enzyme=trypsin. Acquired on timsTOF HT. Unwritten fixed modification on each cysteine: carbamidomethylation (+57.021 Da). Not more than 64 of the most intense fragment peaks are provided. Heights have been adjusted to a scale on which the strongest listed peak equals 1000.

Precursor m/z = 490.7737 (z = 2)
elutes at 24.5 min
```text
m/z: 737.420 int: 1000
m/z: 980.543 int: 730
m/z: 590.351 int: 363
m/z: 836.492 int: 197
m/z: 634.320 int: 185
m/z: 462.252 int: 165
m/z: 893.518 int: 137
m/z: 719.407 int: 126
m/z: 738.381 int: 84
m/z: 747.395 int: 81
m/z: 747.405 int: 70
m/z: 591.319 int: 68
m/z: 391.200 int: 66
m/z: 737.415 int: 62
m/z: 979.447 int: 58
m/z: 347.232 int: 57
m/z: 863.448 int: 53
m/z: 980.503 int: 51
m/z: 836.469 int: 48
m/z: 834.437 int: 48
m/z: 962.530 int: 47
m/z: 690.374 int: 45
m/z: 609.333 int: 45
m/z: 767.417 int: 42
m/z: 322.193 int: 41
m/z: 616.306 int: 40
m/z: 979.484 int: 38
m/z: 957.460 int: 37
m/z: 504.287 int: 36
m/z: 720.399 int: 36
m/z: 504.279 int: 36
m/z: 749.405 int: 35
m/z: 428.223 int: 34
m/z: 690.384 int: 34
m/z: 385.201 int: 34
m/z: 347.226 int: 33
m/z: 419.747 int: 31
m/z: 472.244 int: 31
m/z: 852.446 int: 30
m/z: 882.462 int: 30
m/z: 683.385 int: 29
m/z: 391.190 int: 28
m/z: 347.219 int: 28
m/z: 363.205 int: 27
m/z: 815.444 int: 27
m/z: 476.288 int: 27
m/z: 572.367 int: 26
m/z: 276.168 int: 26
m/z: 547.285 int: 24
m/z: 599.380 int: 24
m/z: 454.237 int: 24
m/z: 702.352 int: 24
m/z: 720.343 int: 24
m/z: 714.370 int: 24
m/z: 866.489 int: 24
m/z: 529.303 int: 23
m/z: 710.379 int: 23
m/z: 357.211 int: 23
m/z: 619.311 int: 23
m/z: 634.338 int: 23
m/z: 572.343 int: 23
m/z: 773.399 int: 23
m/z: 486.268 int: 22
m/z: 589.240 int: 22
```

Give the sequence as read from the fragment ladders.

The 2+ precursor ion, m/z 490.7737, has neutral mass 979.533 Da.

The y series is read from the C-terminus and starts from water plus a proton (19.018):
y 347.232: +328.214 = residues left unassigned
y 462.252: +115.020 = D
y 590.351: +128.099 = K
y 737.420: +147.069 = F
y 836.492: +99.072 = V
y 893.518: +57.026 = G
Whole peptide (MH+) minus the last y ion: 87.02 = S

b ladder (N-terminus first), start = proton (1.007):
b 391.200: +390.193 = residues left unassigned
b 634.320: +243.120 = a mass that would fit D + K, or G + W, or R + S
b 747.405: +113.085 = L/I
b 834.437: +87.032 = S
From the end of the b ladder to the whole peptide (MH+, less water): 128.09 = K

The peptide assignment is SGVFKDLSK, for which the calculated mass is 979.534 Da. The steps do not tell L from I, so the letters chosen there are not shown by the ladders.

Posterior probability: 99%
Annotated peaks: 347.232: y3, 357.211: internal KDL, 363.205: a4, 391.200: b4, 462.252: y4, 504.279: internal FKDL, 572.343: y5-H2O, 590.351: y5, 616.306: b6-H2O, 634.320: b6, 719.407: y6-H2O, 720.399: y6-NH3, 737.420: y6, 747.405: b7, 834.437: b8, 836.492: y7, 893.518: y8, 980.543: prec